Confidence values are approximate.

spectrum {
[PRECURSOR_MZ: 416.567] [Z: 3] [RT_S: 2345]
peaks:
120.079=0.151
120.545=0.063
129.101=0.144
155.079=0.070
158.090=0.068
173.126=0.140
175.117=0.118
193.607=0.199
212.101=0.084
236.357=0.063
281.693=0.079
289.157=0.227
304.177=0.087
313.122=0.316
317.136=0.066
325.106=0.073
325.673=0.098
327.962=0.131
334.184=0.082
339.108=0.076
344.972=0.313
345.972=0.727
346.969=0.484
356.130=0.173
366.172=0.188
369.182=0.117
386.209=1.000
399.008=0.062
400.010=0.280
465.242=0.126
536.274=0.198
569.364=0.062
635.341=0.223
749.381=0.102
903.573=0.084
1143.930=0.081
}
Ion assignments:
y1 +R 175.117
y3 +GG 289.157
y4 +P 386.209
y4(2+) 193.607
b3 +LDH 366.172
b4 +V 465.242
b5 +A 536.274
b6 +V 635.341
b7 +N 749.381
y1-17 158.090
y4-17 369.182
internal-PGG 212.101
Putative peptide: LDHVAVNLPGGR
P(correct): 0.99
Mods: none
Chemical formula: C54H90N18O16
Calculated mass: 1246.6782 Da
Intensity explained: 40%
Observed mass: 1246.679 Da

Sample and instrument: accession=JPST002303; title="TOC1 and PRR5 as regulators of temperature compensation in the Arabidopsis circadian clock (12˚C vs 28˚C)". Origin (species): Arabidopsis thaliana. enzyme=trypsin. The spectra come from Orbitrap Exploris 480, and fragmentation was by HCD.